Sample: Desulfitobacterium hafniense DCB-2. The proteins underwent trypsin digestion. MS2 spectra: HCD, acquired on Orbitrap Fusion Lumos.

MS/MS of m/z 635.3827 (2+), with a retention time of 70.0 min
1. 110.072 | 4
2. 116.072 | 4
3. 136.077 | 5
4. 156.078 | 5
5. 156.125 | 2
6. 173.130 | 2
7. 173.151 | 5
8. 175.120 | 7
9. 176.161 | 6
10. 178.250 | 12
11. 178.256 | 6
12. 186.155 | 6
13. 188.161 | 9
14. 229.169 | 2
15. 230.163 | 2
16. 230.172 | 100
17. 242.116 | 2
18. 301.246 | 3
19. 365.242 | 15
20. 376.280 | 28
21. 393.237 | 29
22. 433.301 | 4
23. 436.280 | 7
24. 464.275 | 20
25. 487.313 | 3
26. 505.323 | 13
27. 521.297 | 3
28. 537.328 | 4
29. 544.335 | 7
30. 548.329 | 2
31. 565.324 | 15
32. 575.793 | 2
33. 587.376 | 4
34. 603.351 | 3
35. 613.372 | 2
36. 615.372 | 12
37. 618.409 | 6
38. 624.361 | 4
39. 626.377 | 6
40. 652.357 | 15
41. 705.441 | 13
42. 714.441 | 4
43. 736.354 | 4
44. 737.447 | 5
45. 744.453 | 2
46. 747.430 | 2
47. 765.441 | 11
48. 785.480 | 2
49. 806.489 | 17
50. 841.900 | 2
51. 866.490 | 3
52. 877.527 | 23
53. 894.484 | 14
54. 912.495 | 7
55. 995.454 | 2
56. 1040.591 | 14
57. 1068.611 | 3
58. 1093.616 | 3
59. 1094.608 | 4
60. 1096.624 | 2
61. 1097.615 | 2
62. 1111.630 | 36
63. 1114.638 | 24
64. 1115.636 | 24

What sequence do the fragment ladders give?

Precursor m/z = 635.3827, charge = 2+, neutral mass = 1268.751 Da.

We read the y series from the C-terminus, starting from water plus a proton (19.018):
y1 376.280: +357.262 = K(+229.16)
y2 505.323: +129.043 = E
y3 618.409: +113.086 = L/I
y4 705.441: +87.032 = S
y5 806.489: +101.048 = T
y6 877.527: +71.038 = A
Spacing between the final y ion and MH+: 392.23 = Y with the terminal +229.16

b series, reading in from the N-terminus, initial value a proton (1.007):
b1 393.237: +392.230 = Y with the terminal +229.16
b2 464.275: +71.038 = A
b3 565.324: +101.049 = T
b4 652.357: +87.033 = S
b5 765.441: +113.084 = L/I
b6 894.484: +129.043 = E
Between the last b ion and the whole peptide (MH+ - H2O): 357.26 = K(+229.16)

Matched to (tmt)-YATSLEK(tmt), 1268.738 Da calc. These steps cannot tell L from I.

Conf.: 99%
Explained peaks: 230.172 -> tag ion, 393.237 -> b1, 376.280 -> y1, 877.527 -> y6, 464.275 -> b2, 806.489 -> y5, 365.242 -> a1, 652.357 -> b4, 565.324 -> b3, 894.484 -> b6, 705.441 -> y4, 505.323 -> y2, 765.441 -> b5, 436.280 -> a2, 626.377 -> p-H2O^2, 618.409 -> y3, 737.447 -> a5, 136.077 -> imm(Y), 624.361 -> a4, 537.328 -> a3, 866.490 -> a6, 487.313 -> y2-H2O, 747.430 -> b5-H2O